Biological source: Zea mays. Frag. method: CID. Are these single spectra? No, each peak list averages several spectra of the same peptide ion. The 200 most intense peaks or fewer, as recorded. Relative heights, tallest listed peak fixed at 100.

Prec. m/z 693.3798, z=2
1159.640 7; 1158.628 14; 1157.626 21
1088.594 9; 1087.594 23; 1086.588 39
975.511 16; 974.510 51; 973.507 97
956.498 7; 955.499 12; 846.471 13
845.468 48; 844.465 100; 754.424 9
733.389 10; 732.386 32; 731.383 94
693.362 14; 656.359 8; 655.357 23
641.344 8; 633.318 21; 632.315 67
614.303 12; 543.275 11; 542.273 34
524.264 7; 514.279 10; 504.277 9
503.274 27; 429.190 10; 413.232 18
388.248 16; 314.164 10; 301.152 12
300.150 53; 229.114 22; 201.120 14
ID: DLALELVEN(deam)GLAK
Assignment confidence: 99%
Not ruled out: none in contention
PTMs: deamidation on N9; Elemental formula: C61H104N14O22; Theoretical neutral mass: 1384.7450 Da; Matched intensity: 98%; Backbone bonds with an ion: 8 of 12; Order taken from the database: D1-L2, G10-K13
Marked peaks: 388.248 y4+, 503.274 y5+ +N(deam), 632.315 y6+ +E, 731.383 y7+ +V, 844.465 y8+ +L, 973.507 y9+ +E, 1086.588 y10+ +L, 1157.626 y11+ +A, 229.114 b2+ +DL, 300.150 b3+ +A, 413.232 b4+ +L, 542.273 b5+ +E, 655.357 b6+ +L, 754.424 b7+ +V, 614.303 y6-H2O+, 955.499 y9-H2O+, 524.264 b5-H2O+, 201.120 a2+, 514.279 a5+, 693.362 precursor++, 314.164 ALE internal, 301.152 b3+ iso1, 504.277 y5+ iso1, 543.275 b5+ iso1, 633.318 y6+ iso1, 656.359 b6+ iso1, 732.386 y7+ iso1, 733.389 y7+ iso2, 845.468 y8+ iso1, 846.471 y8+ iso2, 956.498 y9-H2O+ iso1, 974.510 y9+ iso1, 975.511 y9+ iso2, 1087.594 y10+ iso1, 1088.594 y10+ iso2, 1158.628 y11+ iso1, 1159.640 y11+ iso2